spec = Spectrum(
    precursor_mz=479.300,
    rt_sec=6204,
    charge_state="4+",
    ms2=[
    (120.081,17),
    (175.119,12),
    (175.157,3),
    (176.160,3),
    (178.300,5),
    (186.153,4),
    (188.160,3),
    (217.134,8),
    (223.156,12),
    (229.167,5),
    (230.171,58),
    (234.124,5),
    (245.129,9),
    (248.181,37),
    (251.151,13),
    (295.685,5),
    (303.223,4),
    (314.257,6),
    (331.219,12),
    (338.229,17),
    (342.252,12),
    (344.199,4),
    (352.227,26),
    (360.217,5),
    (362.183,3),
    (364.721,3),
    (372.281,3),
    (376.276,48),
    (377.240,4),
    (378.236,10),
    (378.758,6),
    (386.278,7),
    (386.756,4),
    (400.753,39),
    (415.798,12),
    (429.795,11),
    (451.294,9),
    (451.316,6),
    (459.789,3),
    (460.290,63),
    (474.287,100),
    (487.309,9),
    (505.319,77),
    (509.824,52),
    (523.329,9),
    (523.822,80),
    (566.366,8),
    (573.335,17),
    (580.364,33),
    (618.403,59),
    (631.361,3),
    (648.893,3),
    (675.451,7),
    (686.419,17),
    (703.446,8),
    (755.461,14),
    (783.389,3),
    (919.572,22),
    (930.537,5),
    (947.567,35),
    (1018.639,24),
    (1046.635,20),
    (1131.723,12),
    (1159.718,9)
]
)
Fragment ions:
376.28,y1 +K[TMT6plex]
505.32,y2 +E
618.40,y3 +L
755.46,y4 +H
378.24,y4^2+
295.69,b3^2+ +[TMT6plex]-RFG
703.45,b4 +L
352.23,b4^2+
400.75,b5^2+ +P
947.57,b6 +F
474.29,b6^2+
1046.64,b7 +V
523.82,b7^2+
1159.72,b8 +L
580.36,b8^2+
648.89,b9^2+ +H
487.31,y2-H2O
573.34,b3-NH3
686.42,b4-NH3
930.54,b6-NH3
675.45,a4
919.57,a6
1018.64,a7
1131.72,a8
217.13,int PF-CO
223.16,int LH-CO
245.13,int PF
251.15,int LH
344.20,int PFV
120.08,imm F
230.17,intact tag
Sequence: [TMT6plex]-RFGLPFVLHLEK[TMT6plex] (99%)
Molecular formula: C87[13C]8H150N20[15N]2O19
Monoisotopic mass: 1913.1657 Da
Backbone bonds with an ion: 9 of 11
Source protein: ubiquitinyl hydrolase 1 (Usp31, E9Q6Y8)
Residues: 465-476
Species: Mus musculus
Neutral mass: 1913.171 Da
Residues the ladder does not order: R1-G3

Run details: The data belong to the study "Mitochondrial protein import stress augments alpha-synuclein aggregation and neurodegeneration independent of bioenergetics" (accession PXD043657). The biological source of the sample is Mus musculus. Sample details: material: spinal cord, Triton X-100 insoluble fraction; extract: 0.5% Triton X-100 insoluble fraction. The protein sample was treated with trypsin for digestion. Instrument used: Orbitrap Fusion Lumos.